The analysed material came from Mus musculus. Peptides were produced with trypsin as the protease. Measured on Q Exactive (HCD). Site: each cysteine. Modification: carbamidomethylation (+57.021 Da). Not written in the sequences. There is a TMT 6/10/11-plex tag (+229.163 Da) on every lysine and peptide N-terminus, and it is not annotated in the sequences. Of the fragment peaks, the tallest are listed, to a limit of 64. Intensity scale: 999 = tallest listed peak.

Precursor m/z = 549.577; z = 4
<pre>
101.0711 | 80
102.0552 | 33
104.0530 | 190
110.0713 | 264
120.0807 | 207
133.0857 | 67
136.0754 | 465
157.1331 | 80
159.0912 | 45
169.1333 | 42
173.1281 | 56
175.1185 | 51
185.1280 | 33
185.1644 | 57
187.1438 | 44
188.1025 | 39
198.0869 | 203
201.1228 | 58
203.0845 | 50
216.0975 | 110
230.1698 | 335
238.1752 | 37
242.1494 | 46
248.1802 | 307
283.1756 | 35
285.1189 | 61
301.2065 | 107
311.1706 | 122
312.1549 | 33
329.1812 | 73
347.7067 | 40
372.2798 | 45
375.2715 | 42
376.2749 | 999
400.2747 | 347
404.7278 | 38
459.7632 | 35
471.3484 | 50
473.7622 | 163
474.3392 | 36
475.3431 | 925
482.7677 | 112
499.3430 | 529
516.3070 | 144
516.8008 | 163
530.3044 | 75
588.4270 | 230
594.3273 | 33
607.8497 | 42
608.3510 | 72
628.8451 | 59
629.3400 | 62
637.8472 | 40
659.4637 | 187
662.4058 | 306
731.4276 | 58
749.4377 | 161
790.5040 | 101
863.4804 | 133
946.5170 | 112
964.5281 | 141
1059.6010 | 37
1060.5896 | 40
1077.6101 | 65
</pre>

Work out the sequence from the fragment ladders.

The neutral mass of the precursor (m/z 549.577, 4+) is 2194.279 Da.

Series: y; read from: C-terminus; start: water plus a proton (19.018):
y1 376.2749: +357.2571 = K(+229.16)
y2 475.3431: +99.0682 = V
y3 588.4270: +113.0839 = L/I
y4 659.4637: +71.0367 = A
y5 790.5040: +131.0403 = M
Subtracting the last y ion from MH+: 1404.78 = a gap (residues unknown)

The b-ion series, read from the N-terminus, with a start of 1.007 (one proton):
b1 301.2065: +300.1992 = A with the terminal +229.16
b2 400.2747: +99.0682 = V
b3 499.3430: +99.0683 = V
b4 662.4058: +163.0628 = Y
b5 749.4377: +87.0319 = S
b6 863.4804: +114.0427 = N
b7 964.5281: +101.0477 = T
b8 1077.6101: +113.0820 = L/I

The complement of y 790.5040 lies 328.18 from b 1077.6101: a gap (residues unknown)

Combined: AVVYSNTL<328.18>MALVK. These steps give only the mass of each gap. L = Leu or Ile.

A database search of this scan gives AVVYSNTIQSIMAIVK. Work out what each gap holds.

QSI weighs 328.175, for the gap of 328.18.
Total: 2194.280 Da calculated, 2194.279 Da from the precursor.

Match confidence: 0.99
Peak identities: 101.0711 = immonium Q, 104.0530 = immonium M, 136.0754 = immonium Y, 157.1331 = internal AI-CO, 173.1281 = internal SI-CO, 185.1280 = internal AI, 188.1025 = internal NT-CO, 198.0869 = internal NT-H2O, 201.1228 = internal SI, 203.0845 = internal MA, 216.0975 = internal NT, 230.1698 = whole tag, 238.1752 = y2++, 242.1494 = internal IQ, 301.2065 = b1+, 311.1706 = internal NTI-H2O, 329.1812 = internal NTI, 372.2798 = a2+, 376.2749 = y1+, 400.2747 = b2+, 471.3484 = a3+, 475.3431 = y2+, 499.3430 = b3+, 588.4270 = y3+, 659.4637 = y4+, 662.4058 = b4+, 731.4276 = b5-H2O+, 749.4377 = b5+, 790.5040 = y5+, 863.4804 = b6+, 946.5170 = b7-H2O+, 964.5281 = b7+, 1059.6010 = b8-H2O+, 1060.5896 = b8-NH3+, 1077.6101 = b8+